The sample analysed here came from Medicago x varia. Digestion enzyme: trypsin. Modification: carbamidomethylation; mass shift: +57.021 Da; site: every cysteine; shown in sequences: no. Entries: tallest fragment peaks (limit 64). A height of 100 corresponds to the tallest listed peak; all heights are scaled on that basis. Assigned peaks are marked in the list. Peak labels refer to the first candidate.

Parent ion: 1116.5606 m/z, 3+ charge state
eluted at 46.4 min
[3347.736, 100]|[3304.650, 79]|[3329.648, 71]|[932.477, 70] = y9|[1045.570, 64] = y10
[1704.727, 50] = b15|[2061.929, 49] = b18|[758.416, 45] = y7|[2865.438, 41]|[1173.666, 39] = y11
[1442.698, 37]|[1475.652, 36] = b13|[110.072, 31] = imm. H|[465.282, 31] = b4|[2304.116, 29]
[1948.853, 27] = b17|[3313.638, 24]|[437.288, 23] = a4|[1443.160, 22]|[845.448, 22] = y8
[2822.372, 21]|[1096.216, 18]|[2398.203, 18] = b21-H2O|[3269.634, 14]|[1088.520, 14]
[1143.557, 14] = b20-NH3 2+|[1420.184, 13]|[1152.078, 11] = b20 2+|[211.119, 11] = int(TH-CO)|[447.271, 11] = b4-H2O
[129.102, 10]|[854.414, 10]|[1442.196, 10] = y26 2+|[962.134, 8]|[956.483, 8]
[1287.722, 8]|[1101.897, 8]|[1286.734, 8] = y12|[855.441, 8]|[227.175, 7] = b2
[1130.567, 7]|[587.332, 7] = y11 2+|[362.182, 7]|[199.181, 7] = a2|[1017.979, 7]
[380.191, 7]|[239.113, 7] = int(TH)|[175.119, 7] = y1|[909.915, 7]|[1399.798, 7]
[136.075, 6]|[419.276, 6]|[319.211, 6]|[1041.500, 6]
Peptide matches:
1. IITHPNFNGNTLDNDIMLIKLSSPATLNSR with a calcium ion in place of two protons (+37.947 Da); the site is not settled - 40%